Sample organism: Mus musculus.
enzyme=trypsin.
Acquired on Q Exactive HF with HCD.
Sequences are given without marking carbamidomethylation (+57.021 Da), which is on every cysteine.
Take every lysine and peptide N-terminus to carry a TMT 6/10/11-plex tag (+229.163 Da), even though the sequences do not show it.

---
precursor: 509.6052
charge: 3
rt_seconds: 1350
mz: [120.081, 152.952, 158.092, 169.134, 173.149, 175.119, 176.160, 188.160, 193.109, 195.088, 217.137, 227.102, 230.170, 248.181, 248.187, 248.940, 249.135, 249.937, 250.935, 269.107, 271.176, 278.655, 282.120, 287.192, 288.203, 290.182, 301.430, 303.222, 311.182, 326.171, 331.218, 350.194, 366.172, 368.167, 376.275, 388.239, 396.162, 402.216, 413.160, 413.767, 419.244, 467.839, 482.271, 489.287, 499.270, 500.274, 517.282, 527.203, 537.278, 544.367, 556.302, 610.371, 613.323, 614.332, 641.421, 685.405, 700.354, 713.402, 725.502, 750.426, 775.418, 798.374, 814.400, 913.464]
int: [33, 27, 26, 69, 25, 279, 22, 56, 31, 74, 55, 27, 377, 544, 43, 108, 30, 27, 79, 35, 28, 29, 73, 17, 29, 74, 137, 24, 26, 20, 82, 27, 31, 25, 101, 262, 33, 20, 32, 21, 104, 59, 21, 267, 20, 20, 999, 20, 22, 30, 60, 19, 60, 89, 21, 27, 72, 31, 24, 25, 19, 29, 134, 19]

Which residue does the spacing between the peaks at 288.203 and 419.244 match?
The spacing of 131.041 matches methionine (M), whose residue mass is 131.040.

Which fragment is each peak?
175.119 (y1), 288.203 (y2), 419.244 (y3), 556.302 (y4), 278.655 (y4^2), 613.323 (y5), 700.354 (y6), 814.400 (y7), 913.464 (y8), 331.218 (b1), 388.239 (b2), 517.282 (b3), 614.332 (b4), 713.402 (b5), 158.092 (y1-NH3), 271.176 (y2-NH3), 402.216 (y3-NH3), 499.270 (b3-H2O), 303.222 (a1), 489.287 (a3), 685.405 (a5), 195.088 (int GH), 227.102 (int EP), 269.107 (int HM), 282.120 (int SGH), 326.171 (int EPV), 396.162 (int NSGH), 413.160 (int SGHM), 230.170 (whole tag)

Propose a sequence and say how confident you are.
TGEPVNSGHMIR 99%

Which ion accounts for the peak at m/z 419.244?
m/z 419.244 represents y3, namely the last 3 residues (MIR), charge 1+.